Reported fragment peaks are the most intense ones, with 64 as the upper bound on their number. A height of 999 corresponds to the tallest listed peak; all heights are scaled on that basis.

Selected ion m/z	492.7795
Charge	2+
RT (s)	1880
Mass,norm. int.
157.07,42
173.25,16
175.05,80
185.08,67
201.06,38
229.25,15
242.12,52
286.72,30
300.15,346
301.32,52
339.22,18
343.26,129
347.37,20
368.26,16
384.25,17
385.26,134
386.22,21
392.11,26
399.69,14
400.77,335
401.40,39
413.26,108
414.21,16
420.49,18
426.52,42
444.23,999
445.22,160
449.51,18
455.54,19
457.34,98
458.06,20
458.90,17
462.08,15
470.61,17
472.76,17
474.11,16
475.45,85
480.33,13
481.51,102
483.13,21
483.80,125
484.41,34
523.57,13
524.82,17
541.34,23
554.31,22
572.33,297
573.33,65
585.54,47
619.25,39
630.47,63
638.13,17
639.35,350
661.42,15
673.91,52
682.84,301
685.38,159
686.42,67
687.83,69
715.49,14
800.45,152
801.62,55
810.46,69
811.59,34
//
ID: ALDLKPGDR, 99%
Theoretical neutral mass: 983.5400 Da | Mass error: +4.5 ppm | Backbone bonds with an ion: 6 of 8 | Protein match: Co-chaperonin GroES (groES, A0A1E7YR33) | Protein's organism: Acidithiobacillus caldus | Residues whose order the peaks leave open: P6-D8
Fragment matches: y1 at 175.05 | b2 at 185.08 | y5(2+) at 286.72 | b3 at 300.15 | y6(2+) at 343.26 | a4 at 385.26 | y7(2+) at 400.77 | b4 at 413.26 | b4 iso1 at 414.21 | y4 at 444.23 | y4 iso1 at 445.22 | y8(2+) at 457.34 | prec-H2O(2+) at 483.80 | b5 at 541.34 | y5-H2O at 554.31 | y5 at 572.33 | y5 iso1 at 573.33 | y6 at 685.38 | y6 iso1 at 686.42 | y7 at 800.45 | y7 iso1 at 801.62 | b8 at 810.46 | b8 iso1 at 811.59

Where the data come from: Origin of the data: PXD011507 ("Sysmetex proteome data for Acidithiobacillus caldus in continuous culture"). Organism(s): Acidithiobacillus caldus. Recorded for this sample: strain: DSM 8584; genome: GCF_000175575.2; setting: axenic continuous culture, 38 °C; medium: Mackintosh basal salt medium with 5 mM potassium tetrathionate, pH 2.0. Protein cleavage by trypsin. Spectra were acquired by CID fragmentation; the instrument was LTQ Orbitrap Elite. Fragment masses are of low resolution, good to about 0.5 m/z.